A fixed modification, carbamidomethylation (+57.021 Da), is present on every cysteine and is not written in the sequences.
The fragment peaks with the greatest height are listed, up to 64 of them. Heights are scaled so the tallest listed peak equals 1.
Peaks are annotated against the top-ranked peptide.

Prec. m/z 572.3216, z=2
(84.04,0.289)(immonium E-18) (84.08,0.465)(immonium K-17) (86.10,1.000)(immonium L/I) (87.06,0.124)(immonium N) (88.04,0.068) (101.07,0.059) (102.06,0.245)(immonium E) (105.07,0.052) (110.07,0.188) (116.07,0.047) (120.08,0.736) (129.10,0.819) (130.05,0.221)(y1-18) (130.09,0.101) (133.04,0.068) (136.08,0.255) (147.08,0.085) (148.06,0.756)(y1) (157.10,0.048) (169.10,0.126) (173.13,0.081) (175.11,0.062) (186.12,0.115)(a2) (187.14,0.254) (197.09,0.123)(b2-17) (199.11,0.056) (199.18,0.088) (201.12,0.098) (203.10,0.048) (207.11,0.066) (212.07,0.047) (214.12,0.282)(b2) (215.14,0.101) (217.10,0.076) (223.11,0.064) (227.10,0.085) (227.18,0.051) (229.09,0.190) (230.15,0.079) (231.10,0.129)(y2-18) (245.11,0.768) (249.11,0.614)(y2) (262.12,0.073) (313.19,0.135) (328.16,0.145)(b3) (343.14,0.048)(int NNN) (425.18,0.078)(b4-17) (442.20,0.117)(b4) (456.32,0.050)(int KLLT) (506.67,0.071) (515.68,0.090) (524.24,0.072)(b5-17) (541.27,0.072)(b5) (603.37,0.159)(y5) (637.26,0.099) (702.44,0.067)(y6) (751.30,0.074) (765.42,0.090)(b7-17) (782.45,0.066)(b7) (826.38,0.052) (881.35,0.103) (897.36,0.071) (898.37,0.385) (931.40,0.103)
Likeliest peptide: VNNNVKLLTE - 99%
Molecular formula: C49H86N14O17 | Monoisotopic mass: 1142.6295 Da | Precursor error: -0.8 ppm | Matched intensity: 47% | Bonds covered: 7 of 9 | Species: Homo sapiens | Precursor neutral mass: 1142.629 Da

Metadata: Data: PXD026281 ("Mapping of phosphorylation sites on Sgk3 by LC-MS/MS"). The sample was taken from Homo sapiens. The study maps phosphorylation sites on recombinant human Sgk3 kinase purified from two expression hosts, insect Sf9 cells and human HEK 293T cells, to check stimulation loop, turn motif and hydrophobic motif phosphorylation. Each purified protein was digested with GluC and analysed by LC-MS/MS. Sample conditions: strain: HEK 293T cells (expression host); material: purified recombinant Sgk3 protein; extract: GluC digest. Protein cleavage by Glu-C. The mass spectrometer used for acquisition was Q Exactive. Processing: isotope clusters collapsed and converted to charge 1; other peaks left as measured.